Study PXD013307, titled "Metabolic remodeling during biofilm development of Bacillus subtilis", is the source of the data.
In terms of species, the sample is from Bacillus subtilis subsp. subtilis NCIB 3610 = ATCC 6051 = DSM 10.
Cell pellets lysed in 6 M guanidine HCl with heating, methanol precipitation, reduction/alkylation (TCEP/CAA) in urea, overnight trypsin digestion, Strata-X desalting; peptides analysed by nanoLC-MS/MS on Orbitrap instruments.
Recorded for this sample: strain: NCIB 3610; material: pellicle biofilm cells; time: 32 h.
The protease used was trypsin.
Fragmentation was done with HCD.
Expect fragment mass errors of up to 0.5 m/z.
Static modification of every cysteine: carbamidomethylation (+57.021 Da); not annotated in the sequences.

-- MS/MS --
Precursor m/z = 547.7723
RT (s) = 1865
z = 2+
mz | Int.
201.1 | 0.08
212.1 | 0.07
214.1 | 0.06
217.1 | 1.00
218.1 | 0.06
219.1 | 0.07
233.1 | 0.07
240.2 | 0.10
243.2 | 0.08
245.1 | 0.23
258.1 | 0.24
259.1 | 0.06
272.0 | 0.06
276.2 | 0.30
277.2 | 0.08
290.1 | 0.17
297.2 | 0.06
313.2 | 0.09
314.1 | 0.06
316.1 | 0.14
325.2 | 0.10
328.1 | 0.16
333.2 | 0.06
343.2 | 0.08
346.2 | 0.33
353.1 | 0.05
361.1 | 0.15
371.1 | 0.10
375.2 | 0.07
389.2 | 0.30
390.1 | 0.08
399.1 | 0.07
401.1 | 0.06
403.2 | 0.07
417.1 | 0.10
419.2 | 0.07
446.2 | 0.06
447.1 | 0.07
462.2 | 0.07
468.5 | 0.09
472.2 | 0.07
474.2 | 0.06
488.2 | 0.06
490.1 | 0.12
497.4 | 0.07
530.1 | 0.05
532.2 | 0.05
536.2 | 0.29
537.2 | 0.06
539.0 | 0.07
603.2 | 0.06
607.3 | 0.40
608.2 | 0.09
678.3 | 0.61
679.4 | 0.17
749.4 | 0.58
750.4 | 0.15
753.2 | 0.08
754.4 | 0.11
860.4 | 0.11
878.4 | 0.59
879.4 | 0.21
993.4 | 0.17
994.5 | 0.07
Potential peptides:
1. TDEAAAFIEK: 0.99
Modifications: none; Calculated monoisotopic mass: 1093.5292 Da; Precursor error: +0.8 ppm; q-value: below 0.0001; Source protein: Uncharacterized oxidoreductase YvrD (yvrD, O34782); Observed mass: 1093.530 Da; Residues whose order the peaks leave open: E9-K10
Assignments: 276.2 [y_2]; 389.2 [y_3]; 536.2 [y_4]; 607.3 [y_5]; 678.3 [y_6]; 749.4 [y_7]; 375.2 [y_7^2+]; 878.4 [y_8]; 993.4 [y_9]; 497.4 [y_9^2+]; 217.1 [b_2]; 346.2 [b_3]; 417.1 [b_4]; 488.2 [b_5]; 258.1 [y_2-H2O]; 371.1 [y_3-H2O]; 860.4 [y_8-H2O]; 328.1 [b_3-H2O]; 399.1 [b_4-H2O]; 390.1 [y_3 isotope]; 537.2 [y_4 isotope]; 608.2 [y_5 isotope]; 679.4 [y_6 isotope]; 750.4 [y_7 isotope]; 879.4 [y_8 isotope]; 994.5 [y_9 isotope]